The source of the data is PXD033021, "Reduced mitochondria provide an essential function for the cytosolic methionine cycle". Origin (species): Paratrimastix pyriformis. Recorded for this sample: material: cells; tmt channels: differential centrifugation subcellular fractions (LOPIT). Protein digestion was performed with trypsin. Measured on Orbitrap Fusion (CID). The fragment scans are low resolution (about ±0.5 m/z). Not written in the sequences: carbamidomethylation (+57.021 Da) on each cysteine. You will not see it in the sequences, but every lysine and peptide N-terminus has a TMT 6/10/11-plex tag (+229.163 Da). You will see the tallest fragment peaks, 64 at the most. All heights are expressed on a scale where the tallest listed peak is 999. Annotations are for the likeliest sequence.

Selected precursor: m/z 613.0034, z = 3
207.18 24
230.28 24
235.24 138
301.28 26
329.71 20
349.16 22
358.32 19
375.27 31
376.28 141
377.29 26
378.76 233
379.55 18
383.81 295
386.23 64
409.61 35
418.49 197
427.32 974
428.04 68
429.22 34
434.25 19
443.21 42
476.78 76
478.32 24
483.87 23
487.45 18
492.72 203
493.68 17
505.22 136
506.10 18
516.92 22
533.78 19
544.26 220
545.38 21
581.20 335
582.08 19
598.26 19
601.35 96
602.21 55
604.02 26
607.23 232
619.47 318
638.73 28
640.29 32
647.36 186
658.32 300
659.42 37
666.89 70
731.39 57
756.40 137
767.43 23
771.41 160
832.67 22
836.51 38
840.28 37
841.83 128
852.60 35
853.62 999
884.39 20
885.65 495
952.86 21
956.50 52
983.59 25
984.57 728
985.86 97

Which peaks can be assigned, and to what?
376.28 = y1, 505.22 = y2, 756.40 = y4, 378.76 = y4 2+, 853.62 = y5, 427.32 = y5 2+, 476.78 = y6 2+, 647.36 = y10 2+, 544.26 = b4, 658.32 = b6, 771.41 = b7, 386.23 = b7 2+, 885.65 = b8, 443.21 = b8 2+, 984.57 = b9, 492.72 = b9 2+, 666.89 = b12 2+, 836.51 = y5-NH3, 640.29 = b6-H2O, 483.87 = b9-H2O 2+, 607.23 = precursor-H2O 3+, 506.10 = y2 13C, 545.38 = b4 13C, 659.42 = b6 13C

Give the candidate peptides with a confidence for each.
GAADGGLNVPHNEK
ID confidence: firm

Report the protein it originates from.
60S ribosomal protein L5 (PAPYR_5505, A0ABQ8UHN3), residues 325 to 338.

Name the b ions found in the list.
b4, b6, b7, b8, b9 and b12.

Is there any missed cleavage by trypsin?
Missed sites: 0.

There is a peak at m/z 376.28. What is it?
The peak at m/z 376.28 is assigned to y1, which represents the last residue (K), charge 1+.